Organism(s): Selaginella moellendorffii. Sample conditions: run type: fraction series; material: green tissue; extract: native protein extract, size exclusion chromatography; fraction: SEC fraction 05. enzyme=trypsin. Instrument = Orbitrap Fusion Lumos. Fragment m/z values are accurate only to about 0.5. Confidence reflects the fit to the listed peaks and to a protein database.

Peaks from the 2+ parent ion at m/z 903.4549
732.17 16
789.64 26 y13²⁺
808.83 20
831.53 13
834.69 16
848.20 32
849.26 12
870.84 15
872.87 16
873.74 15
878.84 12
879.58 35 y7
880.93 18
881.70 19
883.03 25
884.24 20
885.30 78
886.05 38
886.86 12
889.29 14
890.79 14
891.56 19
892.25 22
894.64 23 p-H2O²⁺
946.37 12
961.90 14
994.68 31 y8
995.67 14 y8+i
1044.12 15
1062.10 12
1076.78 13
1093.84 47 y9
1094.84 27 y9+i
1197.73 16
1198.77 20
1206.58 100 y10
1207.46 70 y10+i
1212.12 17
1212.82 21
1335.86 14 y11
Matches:
#1 VELEEIVDFFTHAEK	confident
Chemical formula: C83H124N18O27; Precursor mass error: +3.8 ppm; Backbone bonds with an ion: 6 of 14; Stretches of unproven order: V1-E2, L3-E4, F9-K15